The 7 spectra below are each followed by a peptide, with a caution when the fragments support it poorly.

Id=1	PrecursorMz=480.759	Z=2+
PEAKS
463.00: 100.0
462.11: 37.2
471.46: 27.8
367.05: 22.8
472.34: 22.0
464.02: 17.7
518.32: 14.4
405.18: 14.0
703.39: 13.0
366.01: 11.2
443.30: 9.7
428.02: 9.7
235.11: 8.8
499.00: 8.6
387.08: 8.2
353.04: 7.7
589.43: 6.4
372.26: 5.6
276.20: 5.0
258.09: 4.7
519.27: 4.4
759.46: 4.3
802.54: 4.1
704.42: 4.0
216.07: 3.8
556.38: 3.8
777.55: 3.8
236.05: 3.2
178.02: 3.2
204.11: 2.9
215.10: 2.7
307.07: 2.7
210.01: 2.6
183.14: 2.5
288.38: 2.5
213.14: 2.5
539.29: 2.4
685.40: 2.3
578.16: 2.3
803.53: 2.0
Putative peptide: ASQLRT(+27.99)EK (outside chance, 35%)
Measured neutral mass: 959.503 Da
Annotated peaks:
276.20  y2 +EK
405.18  y3 +T(+27.99)
802.54  y6 +QLR
556.38  b5
685.40  b6 +T(+27.99)
258.09  y2-H2O
387.08  y3-H2O
539.29  b5-NH3
372.26  a4
803.53  y6 M+1

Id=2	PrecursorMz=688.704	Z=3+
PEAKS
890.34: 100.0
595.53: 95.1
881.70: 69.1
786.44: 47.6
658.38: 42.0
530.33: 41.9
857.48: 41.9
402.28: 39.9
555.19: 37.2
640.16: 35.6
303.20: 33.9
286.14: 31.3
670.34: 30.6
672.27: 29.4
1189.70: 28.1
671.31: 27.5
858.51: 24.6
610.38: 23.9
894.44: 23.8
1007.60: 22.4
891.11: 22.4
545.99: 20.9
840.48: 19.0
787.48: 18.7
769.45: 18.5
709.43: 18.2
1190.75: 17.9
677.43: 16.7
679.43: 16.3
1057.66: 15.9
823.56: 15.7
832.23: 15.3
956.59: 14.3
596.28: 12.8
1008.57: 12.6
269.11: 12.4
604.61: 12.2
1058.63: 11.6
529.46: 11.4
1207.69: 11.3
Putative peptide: (+57.02)-NNPQVVNAITVAQQQVQR (uncertain, 60%)
Measured neutral mass: 2063.090 Da
Annotated peaks:
303.20  y2 +QR
402.28  y3 +V
530.33  y4 +Q
658.38  y5 +Q
786.44  y6 +Q
857.48  y7 +A
956.59  y8 +V
1057.66  y9 +T
529.46  y9(2+)
890.34  y16(2+)
286.14  b2 +(+57.02)-NN
610.38  b5 +PQV
709.43  b6 +V
894.44  b8 +NA
1007.60  b9 +I
555.19  b10(2+) +T
1207.69  b11 +V
604.61  b11(2+)
640.16  b12(2+) +A
832.23  b15(2+) +QQQ
881.70  b16(2+) +V
769.45  y6-NH3
840.48  y7-NH3
269.11  b2-NH3
545.99  b10-H2O(2+)
1189.70  b11-H2O
595.53  b11-H2O(2+)
787.48  y6 M+1
858.51  y7 M+1
1008.57  b9 M+1
1058.63  y9 M+1
1190.75  b11-H2O M+1

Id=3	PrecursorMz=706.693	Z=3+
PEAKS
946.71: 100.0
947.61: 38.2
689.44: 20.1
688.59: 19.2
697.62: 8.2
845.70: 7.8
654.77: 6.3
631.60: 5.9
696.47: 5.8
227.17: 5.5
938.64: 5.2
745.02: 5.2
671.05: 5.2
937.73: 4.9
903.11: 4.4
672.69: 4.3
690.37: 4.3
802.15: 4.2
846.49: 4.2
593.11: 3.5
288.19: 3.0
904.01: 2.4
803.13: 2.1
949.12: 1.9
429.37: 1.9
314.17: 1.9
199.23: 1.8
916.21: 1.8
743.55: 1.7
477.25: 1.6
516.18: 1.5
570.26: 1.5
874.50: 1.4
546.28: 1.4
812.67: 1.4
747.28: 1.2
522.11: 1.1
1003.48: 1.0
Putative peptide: LISDSNINNSSVAEKEEIR (secure, 99%)
Measured neutral mass: 2117.057 Da
Stretches of unproven order: N8-E17, I18-R19
Annotated peaks:
288.19  y2 +IR
688.59  y12(2+)
745.02  y13(2+) +I
802.15  y14(2+) +N
845.70  y15(2+) +S
903.11  y16(2+) +D
946.71  y17(2+) +S
227.17  b2 +LI

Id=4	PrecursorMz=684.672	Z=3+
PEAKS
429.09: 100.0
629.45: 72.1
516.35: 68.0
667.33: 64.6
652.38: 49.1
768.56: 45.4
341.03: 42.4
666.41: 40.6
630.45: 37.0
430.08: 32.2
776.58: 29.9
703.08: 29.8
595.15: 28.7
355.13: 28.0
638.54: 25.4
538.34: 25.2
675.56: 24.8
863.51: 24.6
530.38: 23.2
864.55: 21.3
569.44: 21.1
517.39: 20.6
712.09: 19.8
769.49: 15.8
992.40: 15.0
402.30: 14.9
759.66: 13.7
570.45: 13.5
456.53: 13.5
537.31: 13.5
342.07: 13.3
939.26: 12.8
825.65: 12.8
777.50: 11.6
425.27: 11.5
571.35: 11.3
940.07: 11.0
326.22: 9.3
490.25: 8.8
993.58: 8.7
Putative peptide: no reliable match
Measured neutral mass: 2050.994 Da

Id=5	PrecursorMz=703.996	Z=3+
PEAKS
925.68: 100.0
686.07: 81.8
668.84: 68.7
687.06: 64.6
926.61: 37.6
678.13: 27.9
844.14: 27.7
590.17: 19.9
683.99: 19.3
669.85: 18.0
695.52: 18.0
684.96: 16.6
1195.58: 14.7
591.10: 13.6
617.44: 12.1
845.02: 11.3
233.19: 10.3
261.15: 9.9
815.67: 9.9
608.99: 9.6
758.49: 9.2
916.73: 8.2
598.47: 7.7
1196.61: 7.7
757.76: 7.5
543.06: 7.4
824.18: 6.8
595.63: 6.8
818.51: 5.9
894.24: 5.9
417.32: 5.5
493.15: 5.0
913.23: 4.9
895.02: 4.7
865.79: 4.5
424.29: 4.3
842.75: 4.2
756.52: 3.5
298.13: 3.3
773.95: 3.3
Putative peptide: unknown
Measured neutral mass: 2108.966 Da

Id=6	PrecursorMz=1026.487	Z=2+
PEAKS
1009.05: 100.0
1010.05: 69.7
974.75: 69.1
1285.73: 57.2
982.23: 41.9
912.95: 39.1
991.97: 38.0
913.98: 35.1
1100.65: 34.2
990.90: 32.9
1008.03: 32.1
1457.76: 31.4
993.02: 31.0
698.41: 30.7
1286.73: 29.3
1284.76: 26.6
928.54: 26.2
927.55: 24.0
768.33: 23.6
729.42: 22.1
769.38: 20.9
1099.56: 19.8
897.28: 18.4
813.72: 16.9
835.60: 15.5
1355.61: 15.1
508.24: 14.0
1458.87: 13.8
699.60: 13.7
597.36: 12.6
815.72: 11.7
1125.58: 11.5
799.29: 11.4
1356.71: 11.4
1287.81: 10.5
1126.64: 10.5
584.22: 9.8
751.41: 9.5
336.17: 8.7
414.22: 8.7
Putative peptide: FLYGDGN(+0.98)GKGDNDNGLGPLK (favoured, 70%)
Measured neutral mass: 2050.959 Da
Annotated peaks:
414.22  y4
698.41  y7 +NGL
927.55  y9 +ND
1099.56  y11 +GD
1284.76  y13 +GK
768.33  b7
1125.58  b11
751.41  b7-NH3
699.60  y7 M+1

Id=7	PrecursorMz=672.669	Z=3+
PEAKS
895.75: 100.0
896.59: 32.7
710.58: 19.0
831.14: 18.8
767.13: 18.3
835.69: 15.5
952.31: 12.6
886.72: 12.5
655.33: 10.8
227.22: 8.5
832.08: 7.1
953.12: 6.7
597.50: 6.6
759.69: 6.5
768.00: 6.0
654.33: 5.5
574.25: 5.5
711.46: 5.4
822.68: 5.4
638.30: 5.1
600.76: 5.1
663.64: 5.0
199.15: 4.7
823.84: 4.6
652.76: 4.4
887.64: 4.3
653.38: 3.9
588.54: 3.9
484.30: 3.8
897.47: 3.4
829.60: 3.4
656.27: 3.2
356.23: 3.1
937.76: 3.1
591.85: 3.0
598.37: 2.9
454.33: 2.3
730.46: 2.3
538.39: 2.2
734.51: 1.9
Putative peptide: ILEQIDENWS(+27.99)KEDLQK (uncertain, 40%)
Measured neutral mass: 2014.985 Da
Annotated peaks:
588.54  y9(2+)
652.76  y10(2+) +E
710.58  y11(2+) +D
767.13  y12(2+) +I
831.14  y13(2+) +Q
895.75  y14(2+) +E
952.31  y15(2+) +L
227.22  b2 +IL
356.23  b3 +E
484.30  b4 +Q
199.15  a2
886.72  y14-H2O(2+) or y14-NH3(2+)

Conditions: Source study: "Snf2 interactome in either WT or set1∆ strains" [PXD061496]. The sample derives from Saccharomyces cerevisiae. The study asks whether the histone H3K4 methyltransferase complex SET1C/COMPASS interacts with and methylates the SWI/SNF remodeler subunit Snf2 in vivo. GFP-tagged Snf2 was affinity-purified with GFP nanobodies from wild-type and set1 deletion yeast strains (three biological replicates each, plus untagged controls), and co-purifying proteins and modifications were identified by LC-MS/MS. Digest: trypsin. Instrument | Orbitrap Fusion. Fragment m/z values are accurate only to about 0.5.